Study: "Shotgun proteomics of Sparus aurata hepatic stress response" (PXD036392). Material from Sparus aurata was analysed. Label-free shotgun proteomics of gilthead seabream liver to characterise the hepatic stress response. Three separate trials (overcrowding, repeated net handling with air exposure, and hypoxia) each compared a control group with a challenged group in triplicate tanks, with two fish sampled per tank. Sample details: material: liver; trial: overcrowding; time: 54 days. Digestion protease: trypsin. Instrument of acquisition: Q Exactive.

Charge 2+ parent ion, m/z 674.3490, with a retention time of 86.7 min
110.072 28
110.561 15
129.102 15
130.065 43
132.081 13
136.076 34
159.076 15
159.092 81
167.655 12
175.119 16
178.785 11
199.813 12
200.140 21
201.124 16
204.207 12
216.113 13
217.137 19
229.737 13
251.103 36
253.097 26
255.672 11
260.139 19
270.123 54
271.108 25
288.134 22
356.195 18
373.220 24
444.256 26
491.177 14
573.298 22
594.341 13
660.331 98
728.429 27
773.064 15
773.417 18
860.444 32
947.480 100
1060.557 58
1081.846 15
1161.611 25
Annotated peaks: 175.119: y_1 +R | 373.220: y_3 +PT | 444.256: y_4 +A | 573.298: y_5 +E | 660.331: y_6 +S | 773.417: y_7 +L | 860.444: y_8 +S | 947.480: y_9 +S | 1060.557: y_10 +I | 1161.611: y_11 +T | 288.134: b_2 +WT | 356.195: y_3-NH3 | 270.123: b_2-H2O | 260.139: a_2 | 201.124: int. IS | 159.092: imm. W
ID: WTISSLSEAPTR - 0.99
Modified residues: none
Elemental formula: C59H94N16O20
Error: +0.3 ppm
Intensity explained: 58%
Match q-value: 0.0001
From protein: MICOS complex subunit MIC13 (MICOS13, A0A671UK16)
Precursor neutral mass: 1346.683 Da
Residues whose order the peaks leave open: P10-T11